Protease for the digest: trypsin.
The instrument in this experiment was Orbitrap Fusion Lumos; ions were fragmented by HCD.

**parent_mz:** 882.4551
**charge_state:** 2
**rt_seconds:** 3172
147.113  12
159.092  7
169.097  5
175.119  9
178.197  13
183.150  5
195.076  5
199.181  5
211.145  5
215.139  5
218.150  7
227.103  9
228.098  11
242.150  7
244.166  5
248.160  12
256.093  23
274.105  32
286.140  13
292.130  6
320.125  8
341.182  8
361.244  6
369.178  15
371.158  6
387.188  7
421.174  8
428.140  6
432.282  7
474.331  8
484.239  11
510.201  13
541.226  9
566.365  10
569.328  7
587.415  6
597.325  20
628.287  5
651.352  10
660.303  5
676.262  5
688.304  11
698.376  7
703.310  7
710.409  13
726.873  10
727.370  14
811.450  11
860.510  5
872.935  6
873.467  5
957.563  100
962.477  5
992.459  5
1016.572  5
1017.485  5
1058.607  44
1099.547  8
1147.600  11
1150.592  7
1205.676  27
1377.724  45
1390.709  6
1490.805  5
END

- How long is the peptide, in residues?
  It has 16 residues.

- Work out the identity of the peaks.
  147.113 -> y1; 248.160 -> y2; 361.244 -> y3; 474.331 -> y4; 587.415 -> y5; 860.510 -> y8; 957.563 -> y9; 1058.607 -> y10; 1205.676 -> y11; 1377.724 -> y12; 1490.805 -> y13; 274.105 -> b3; 387.188 -> b4; 256.093 -> b3-H2O; 369.178 -> b4-H2O; 541.226 -> b5-H2O; 215.139 -> int(TI); 286.140 -> int(ID(cam)); 292.130 -> int(D(cam)F-CO); 320.125 -> int(D(cam)F); 371.158 -> int(PGSE); 421.174 -> int(D(cam)FT); 484.239 -> int(PGSEL); 597.325 -> int(PGSELL)

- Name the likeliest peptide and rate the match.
  DGTID(cam)FTPGSELLITK 0.90

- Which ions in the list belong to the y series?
  y1, y2, y3, y4, y5, y8, y9, y10, y11, y12 and y13.

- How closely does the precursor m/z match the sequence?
  Calculation gives m/z 882.4567, hence an error of -1.8 ppm.

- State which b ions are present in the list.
  b3 and b4.

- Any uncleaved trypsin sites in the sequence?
  No missed sites.